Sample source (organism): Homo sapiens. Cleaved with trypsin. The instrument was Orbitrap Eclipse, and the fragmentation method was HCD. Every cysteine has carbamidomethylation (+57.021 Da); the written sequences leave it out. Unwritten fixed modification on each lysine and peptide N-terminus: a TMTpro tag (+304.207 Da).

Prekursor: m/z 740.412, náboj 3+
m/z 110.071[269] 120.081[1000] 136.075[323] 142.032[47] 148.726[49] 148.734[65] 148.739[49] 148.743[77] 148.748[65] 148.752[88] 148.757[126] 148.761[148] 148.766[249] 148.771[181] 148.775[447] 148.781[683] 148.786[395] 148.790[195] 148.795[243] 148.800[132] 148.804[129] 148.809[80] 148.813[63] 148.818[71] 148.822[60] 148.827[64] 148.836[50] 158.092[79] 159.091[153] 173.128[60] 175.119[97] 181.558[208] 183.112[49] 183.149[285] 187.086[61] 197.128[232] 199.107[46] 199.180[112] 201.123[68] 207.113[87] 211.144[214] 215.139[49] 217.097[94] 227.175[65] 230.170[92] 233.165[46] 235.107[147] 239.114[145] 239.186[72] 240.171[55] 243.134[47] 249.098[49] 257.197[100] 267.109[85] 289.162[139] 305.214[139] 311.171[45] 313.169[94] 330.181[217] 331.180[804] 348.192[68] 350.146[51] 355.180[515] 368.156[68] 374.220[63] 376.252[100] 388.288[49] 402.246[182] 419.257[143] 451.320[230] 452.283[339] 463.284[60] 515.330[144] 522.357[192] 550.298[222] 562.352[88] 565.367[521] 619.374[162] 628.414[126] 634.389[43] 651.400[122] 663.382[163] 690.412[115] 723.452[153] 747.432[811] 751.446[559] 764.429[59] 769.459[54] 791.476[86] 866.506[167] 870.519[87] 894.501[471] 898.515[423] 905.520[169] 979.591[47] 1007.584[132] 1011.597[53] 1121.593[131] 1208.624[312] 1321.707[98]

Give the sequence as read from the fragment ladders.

A precursor at m/z 740.412 with charge 3+ means a neutral mass of 2218.214 Da.

Take water plus a proton (19.018) as the start and read the y series from the C-terminus:
y1 175.119: +156.101 = R
y 289.162: +114.043 = tentatively N, or G + G
y 402.246: +113.084 = L/I
y 515.330: +113.084 = L/I
y 628.414: +113.084 = L/I
y 791.476: +163.062 = Y
y 905.520: +114.044 = N
y 1121.593: +216.073 = a gap that fits D + T, or E + S (order open)
y 1208.624: +87.031 = S
y 1321.707: +113.083 = L/I
Intact peptide (MH+) less the final y ion: 897.51 = an unassigned stretch

b series, N-terminal residue first, counted from a proton (1.007):
b1 452.283: +451.276 = F with the terminal +304.21
b2 565.367: +113.084 = L/I
b3 751.446: +186.079 = W
b4 898.515: +147.069 = F
b5 1011.597: +113.082 = L/I

These steps get as far as FLWFLS(216.073 Da)NYLLL(114.043 Da)R, leaving the gaps open. Read L as L or I.

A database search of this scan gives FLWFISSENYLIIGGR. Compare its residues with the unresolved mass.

- SE: calculated 216.075, observed 216.073
- GG: calculated 114.043, observed 114.043
Its calculated mass is 2218.211 Da, and the precursor gives 2218.214.

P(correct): 0.99
Peak assignments: y1 +R 175.119, y3 +GG 289.162, y4 +I 402.246, y5 +I 515.330, y6 +L 628.414, y7 +Y 791.476, y8 +N 905.520, y10 +SE 1121.593, y11 +S 1208.624, y12 +I 1321.707, b1 +F 452.283, b2 +L 565.367, b3 +W 751.446, b4 +F 898.515, b5 +I 1011.597, y1-NH3 158.092, a3 723.452, a4 870.519, internal-FIS-H2O 330.181, internal-FIS 348.192, immonium F 120.081, immonium Y 136.075, immonium W 159.091, whole tag 305.214